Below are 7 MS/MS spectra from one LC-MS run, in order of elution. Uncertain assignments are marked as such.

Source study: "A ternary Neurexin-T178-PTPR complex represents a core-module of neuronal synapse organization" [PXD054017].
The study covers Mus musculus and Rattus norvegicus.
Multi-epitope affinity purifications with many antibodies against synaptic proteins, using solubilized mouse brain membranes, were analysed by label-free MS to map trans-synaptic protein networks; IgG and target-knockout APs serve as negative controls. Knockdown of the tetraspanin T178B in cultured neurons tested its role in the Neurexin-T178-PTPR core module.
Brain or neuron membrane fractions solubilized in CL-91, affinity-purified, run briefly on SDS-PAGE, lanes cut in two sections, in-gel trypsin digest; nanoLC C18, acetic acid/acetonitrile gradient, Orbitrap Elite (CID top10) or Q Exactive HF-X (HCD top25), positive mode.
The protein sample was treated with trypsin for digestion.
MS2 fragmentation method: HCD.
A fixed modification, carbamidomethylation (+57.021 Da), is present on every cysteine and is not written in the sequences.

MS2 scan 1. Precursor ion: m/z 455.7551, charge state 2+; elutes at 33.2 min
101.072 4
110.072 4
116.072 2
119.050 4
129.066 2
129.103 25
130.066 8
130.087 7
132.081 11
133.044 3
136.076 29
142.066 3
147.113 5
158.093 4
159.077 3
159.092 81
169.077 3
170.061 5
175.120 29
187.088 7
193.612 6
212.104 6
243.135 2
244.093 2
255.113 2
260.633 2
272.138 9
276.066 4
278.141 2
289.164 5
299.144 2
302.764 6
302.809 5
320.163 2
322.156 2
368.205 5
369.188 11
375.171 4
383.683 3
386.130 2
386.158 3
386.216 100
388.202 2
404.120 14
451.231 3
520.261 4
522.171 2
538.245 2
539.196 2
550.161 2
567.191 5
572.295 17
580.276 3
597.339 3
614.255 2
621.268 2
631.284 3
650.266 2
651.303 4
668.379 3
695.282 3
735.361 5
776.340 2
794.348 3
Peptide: [Formyl]-ITAHEALK - 35%
Peak assignments:
Imm-H: 110.07
y1-H2O: 129.10
y1-NH3: 130.09
y1: 147.11
b2: 243.14
b4: 451.23
b5: 580.28
y5: 597.34
y6: 668.38

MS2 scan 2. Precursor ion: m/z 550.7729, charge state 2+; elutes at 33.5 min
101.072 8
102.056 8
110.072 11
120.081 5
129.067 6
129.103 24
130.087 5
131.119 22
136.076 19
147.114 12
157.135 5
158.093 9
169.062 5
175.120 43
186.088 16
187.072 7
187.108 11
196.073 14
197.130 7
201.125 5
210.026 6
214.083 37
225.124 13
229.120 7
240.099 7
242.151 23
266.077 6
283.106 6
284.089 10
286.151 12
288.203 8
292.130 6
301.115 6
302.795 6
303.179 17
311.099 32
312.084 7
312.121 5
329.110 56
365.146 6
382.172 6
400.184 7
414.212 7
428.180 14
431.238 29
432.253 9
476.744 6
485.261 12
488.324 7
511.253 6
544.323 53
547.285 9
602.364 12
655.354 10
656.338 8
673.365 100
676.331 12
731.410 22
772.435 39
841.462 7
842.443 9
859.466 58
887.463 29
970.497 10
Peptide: [Formyl]-NADVELQQR - 85%
Peak assignments:
Imm-Q: 101.07
Imm-E: 102.06
y1-NH3: 158.09
y1: 175.12
a2: 186.09
internal AD: 187.07
b2-H2O: 196.07
internal VE-CO: 201.13
b2: 214.08
internal VE: 229.12
internal LQ: 242.15
y2-NH3: 286.15
a3: 301.12
y2: 303.18
b3-H2O: 311.10
b3-NH3: 312.08
b3: 329.11
a4: 400.18
y3-NH3: 414.21
b4: 428.18
y3: 431.24
y4: 544.32
y5-H2O: 655.35
y5-NH3: 656.34
y5: 673.37
y6: 772.44
y7: 887.46

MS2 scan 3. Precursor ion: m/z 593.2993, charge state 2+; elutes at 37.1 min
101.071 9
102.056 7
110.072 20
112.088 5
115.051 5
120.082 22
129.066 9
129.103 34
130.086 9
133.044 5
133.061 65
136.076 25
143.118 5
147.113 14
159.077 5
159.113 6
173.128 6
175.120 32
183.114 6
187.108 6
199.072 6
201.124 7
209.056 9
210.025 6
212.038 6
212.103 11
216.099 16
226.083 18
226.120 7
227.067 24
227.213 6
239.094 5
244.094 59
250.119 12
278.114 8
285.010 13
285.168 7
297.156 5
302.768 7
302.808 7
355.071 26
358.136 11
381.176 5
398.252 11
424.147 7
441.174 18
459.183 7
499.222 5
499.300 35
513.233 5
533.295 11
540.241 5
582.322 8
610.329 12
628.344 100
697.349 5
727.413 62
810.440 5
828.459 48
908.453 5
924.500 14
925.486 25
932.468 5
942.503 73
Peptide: unidentified

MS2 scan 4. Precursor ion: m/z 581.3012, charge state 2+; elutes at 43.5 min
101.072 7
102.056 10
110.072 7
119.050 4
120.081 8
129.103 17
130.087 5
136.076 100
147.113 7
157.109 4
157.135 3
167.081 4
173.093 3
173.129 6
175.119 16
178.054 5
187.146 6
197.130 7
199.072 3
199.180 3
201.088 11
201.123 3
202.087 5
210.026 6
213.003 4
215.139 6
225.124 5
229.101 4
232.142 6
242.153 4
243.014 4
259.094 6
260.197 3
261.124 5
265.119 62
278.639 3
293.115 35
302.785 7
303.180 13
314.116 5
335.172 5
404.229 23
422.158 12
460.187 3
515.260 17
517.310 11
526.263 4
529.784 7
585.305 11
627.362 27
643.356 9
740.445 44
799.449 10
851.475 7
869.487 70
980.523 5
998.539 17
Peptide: no confident match

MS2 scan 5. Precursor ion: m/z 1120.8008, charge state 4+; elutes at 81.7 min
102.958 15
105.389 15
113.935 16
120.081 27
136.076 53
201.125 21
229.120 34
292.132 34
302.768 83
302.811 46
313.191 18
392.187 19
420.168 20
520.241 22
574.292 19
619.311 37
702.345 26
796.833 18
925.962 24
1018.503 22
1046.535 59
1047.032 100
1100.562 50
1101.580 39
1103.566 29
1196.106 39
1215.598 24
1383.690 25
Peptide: DLYQVSNTELYEIFTCLGELGAIAQVHAEN[Deamidated]GDIIAQEQAR - 85%
Peak assignments:
Imm-F: 120.08
Imm-Y: 136.08
a2: 201.13
b2: 229.12
internal YQ: 292.13
internal IAQ: 313.19
b3: 392.19
b4: 520.24
b5: 619.31
y6: 702.35
y17++: 925.96
y20++: 1046.54
y20++ iso1: 1047.03
y10: 1100.56
y23++: 1196.11
y11: 1215.60

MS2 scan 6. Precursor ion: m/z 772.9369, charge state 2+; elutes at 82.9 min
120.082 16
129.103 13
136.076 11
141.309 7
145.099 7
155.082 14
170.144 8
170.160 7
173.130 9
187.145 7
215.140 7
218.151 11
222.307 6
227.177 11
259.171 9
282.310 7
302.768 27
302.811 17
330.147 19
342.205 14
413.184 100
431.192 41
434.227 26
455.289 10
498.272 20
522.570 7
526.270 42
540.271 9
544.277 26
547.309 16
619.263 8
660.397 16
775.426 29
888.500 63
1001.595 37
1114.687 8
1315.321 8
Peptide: [Glu->pyro-Glu]-EFATLIIDILSEAK - 75%
Peak assignments:
Imm-F: 120.08
y1-H2O: 129.10
internal TL-CO: 187.15
internal TL: 215.14
y2: 218.15
internal LI: 227.18
b3: 330.15
internal IID: 342.21
b4-H2O: 413.18
b4: 431.19
y4: 434.23
internal LIID: 455.29
b5-H2O: 526.27
b5: 544.28
y5: 547.31
y6: 660.40
y7: 775.43
y8: 888.50
y9: 1001.60
y10: 1114.69

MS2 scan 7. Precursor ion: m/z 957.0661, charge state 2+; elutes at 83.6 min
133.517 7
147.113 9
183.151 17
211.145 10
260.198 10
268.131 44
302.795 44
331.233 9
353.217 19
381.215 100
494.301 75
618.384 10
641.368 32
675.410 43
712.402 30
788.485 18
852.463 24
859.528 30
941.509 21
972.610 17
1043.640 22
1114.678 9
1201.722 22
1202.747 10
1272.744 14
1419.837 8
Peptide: [Formyl]-AAPILFASAALALGSSLALK - 90%
Peak assignments:
y1: 147.11
internal PI-CO: 183.15
internal PI: 211.15
y2: 260.20
b3: 268.13
y3: 331.23
a4: 353.22
b4: 381.22
b5: 494.30
y6: 618.38
b6: 641.37
y7: 675.41
b7: 712.40
y8: 788.49
b9-H2O: 852.46
y9: 859.53
b10: 941.51
y10: 972.61
y11: 1043.64
y12: 1114.68
y13: 1201.72
y14: 1272.74
y15: 1419.84